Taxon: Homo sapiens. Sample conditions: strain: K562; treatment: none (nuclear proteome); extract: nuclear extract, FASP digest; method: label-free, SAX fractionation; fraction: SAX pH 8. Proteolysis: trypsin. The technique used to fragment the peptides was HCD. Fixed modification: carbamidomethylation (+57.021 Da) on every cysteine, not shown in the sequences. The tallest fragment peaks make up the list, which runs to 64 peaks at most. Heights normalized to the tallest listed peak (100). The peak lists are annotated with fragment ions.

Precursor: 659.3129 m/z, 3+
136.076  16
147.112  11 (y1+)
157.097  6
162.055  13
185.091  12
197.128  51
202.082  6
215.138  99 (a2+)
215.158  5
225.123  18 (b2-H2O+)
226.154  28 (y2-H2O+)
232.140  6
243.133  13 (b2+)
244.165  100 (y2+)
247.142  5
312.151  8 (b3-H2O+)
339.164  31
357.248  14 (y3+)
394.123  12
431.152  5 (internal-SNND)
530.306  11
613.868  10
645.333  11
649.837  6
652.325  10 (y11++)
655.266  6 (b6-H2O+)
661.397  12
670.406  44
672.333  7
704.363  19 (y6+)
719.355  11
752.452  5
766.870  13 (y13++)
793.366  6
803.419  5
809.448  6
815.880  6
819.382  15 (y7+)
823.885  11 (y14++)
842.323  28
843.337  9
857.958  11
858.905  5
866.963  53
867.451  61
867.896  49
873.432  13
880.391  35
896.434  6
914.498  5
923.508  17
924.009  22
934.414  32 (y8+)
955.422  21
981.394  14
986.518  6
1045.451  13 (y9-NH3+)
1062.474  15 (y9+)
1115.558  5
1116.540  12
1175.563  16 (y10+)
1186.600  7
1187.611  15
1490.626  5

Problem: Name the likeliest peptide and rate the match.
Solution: EISNNDKLQDDSEMLPK (secure)

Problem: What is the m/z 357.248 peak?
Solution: m/z 357.248, ion y3+, the last 3 residues (LPK), charge 1+.